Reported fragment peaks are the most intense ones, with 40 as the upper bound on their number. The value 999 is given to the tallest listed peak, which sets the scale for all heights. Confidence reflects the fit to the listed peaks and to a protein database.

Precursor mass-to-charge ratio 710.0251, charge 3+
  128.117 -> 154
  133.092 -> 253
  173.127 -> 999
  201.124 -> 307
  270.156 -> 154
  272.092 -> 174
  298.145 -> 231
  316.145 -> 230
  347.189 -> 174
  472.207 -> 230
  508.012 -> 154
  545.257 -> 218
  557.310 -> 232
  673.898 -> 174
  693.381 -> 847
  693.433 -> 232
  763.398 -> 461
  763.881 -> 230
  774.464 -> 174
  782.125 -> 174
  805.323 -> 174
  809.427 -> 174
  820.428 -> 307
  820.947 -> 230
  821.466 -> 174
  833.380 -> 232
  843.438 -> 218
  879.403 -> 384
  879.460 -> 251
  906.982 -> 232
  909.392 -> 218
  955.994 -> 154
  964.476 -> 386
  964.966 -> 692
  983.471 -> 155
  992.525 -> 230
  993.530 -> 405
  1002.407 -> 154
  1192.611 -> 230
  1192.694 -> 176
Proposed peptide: SIDSSLFADSILADPHGNLR 90%
Calculated mass: 2127.0596 Da; Backbone bonds with an ion: 7 of 19; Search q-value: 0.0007; Residues the ladder does not order: S1-I2, S4-L6, F7-D9, S10-I11, A13-D14, P15-R20
Labelled peaks: a2 (173.127), y6 (693.381), y18++ M+1 (964.966), y14++ (763.398), y18++ (964.476), b2 (201.124), y8 (879.460), y17++ (906.982), b3-H2O (298.145), b3 (316.145), b5-H2O (472.207), y9 (992.525), y11 (1192.611), y6++ (347.189), y18-NH3++ (955.994)

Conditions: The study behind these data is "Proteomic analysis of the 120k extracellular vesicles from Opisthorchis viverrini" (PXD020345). Sampled organism(s): Opisthorchis viverrini. The study characterises the proteome of purified 120k extracellular vesicles secreted by adult Opisthorchis viverrini liver flukes. The vesicles were split by sequential extraction into surface peptides released by trypsin shaving, intravesicular cargo proteins and membrane proteins. Cargo and membrane proteins were each run on a gel and cut into five slices. Conditions of this sample: material: 120k extracellular vesicles from adult worm excretory/secretory products; medium: RPMI 1640 with 1% glucose; extract: intravesicular cargo proteins (sonication release); fraction: gel slice 2. Protein digestion was performed with trypsin. The data come from TripleTOF 6600.